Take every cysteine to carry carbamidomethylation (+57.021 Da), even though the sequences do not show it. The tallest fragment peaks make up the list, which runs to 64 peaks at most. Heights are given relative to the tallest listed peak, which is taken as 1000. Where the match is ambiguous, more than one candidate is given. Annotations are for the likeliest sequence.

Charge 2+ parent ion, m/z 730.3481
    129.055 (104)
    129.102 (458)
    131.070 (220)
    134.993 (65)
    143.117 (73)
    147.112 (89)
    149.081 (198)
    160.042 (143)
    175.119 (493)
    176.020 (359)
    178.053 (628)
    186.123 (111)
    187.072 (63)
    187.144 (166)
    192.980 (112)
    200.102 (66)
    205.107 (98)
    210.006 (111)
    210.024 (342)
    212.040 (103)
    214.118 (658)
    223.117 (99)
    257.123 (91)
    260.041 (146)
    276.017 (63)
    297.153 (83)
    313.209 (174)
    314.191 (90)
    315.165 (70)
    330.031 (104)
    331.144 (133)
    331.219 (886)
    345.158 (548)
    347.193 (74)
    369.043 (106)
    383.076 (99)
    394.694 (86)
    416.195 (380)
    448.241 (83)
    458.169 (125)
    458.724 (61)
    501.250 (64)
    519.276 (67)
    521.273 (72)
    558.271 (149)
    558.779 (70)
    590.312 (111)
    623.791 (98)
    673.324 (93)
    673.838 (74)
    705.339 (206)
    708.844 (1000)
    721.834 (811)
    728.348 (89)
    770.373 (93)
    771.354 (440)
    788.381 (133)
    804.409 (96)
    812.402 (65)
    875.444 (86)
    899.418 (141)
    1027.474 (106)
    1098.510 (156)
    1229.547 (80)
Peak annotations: {"y2": 331.219, "precursor-NH3²⁺": 721.834, "b2": 214.118, "b3": 345.158, "y1": 175.119, "y6-NH3": 771.354, "b4": 416.195, "y2-H2O": 313.209, "y9-NH3": 1098.510, "y9²⁺": 558.271, "y7-NH3": 899.418, "y6": 788.381, "internal-MAQ": 331.144, "internal-PNMD": 458.169, "a2": 186.123, "y8-NH3": 1027.474, "y10²⁺": 623.791, "y11²⁺": 673.324, "y6-H2O": 770.373, "internal-QQ": 257.123, "y2-NH3": 314.191, "y6²⁺": 394.694, "y10-NH3": 1229.547, "internal-AQ": 200.102, "y7²⁺": 458.724}
Putative peptide: (+43.01)-AVMAQQPNMDRR
P(correct): 0.90
Chemical formula: C57H98N22O19S2 | Calculated mass: 1458.6820 Da | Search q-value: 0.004 | Protein: Nonsense-mediated mRNA decay factor SMG7 (Smg7, Q5RJH6) | Position in protein: 833-844 | Observed mass: 1458.682 Da | Order taken from the database: P7-D10

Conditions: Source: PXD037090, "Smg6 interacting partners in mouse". The sample derives from Mus musculus. Protease for the digest: trypsin. The peptide ions were fragmented by HCD; the mass spectrometer was LTQ Orbitrap Elite.